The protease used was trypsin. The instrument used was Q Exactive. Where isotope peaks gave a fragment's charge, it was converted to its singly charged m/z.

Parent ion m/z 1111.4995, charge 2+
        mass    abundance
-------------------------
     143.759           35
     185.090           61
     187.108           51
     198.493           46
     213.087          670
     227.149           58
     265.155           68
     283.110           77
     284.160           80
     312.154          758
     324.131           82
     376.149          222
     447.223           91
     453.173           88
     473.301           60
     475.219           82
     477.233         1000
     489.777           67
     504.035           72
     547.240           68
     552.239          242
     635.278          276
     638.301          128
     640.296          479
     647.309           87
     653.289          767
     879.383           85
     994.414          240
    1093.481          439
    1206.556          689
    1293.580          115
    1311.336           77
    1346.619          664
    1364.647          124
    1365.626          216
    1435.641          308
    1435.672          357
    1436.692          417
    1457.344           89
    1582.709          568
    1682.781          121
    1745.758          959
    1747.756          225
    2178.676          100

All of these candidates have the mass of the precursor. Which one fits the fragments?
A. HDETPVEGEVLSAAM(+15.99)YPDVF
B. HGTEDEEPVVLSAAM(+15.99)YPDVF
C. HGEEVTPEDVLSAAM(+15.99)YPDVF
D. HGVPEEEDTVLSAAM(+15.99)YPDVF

Option C. Matched fragment ions of the b and y series: 13 for A, 14 for B, 18 for C and 13 for D.

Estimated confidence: high, 99%
Peak assignments: 185.090 internal-PD-CO, 213.087 internal-PD, 265.155 y2+, 312.154 internal-PDV, 324.131 b3+, 376.149 internal-YPD, 453.173 b4+, 475.219 internal-YPDV, 477.233 y4+, 547.240 b10++, 552.239 b5+, 635.278 b6-H2O+, 638.301 b12-H2O++, 640.296 y5+, 647.309 b12++, 653.289 b6+, 879.383 b8+, 994.414 b9+, 1093.481 b10+, 1206.556 b11+, 1293.580 b12+, 1346.619 b13-H2O+, 1364.647 b13+, 1435.672 b14+, 1582.709 b15+, 1745.758 b16+